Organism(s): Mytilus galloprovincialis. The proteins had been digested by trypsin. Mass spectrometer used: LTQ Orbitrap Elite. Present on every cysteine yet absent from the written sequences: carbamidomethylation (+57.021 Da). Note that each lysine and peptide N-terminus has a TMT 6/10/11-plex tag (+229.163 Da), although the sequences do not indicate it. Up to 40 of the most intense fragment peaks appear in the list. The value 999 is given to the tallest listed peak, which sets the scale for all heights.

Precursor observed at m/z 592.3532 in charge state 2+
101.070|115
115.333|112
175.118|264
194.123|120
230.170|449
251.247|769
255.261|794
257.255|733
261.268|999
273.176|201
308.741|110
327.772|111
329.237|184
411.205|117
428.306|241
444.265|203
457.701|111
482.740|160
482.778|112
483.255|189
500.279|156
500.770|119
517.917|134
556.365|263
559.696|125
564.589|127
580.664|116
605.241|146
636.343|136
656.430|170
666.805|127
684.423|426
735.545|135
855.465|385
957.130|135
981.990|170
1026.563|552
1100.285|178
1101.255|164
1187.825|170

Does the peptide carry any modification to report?
Nope.

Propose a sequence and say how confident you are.
VVQQPVER
Confidence: high, 95%

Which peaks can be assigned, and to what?
  230.170 tag ion
  684.423 b4
  855.465 y7
  175.118 y1
  556.365 b3
  428.306 b2
  483.255 y4-NH3
  329.237 b1
  656.430 a4
  500.279 y4
  101.070 imm. Q

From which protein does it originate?
Uncharacterized protein (MGAL_10B071559, A0A8B6CUP4), residues 173 to 180.

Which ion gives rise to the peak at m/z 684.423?
m/z 684.423 is identified as b4, representing the first 4 residues (VVQQ), charge 1+.

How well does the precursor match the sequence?
The theoretical value, m/z 592.3535, yields a relative error of -0.4 ppm.

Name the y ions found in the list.
y1, y4 and y7.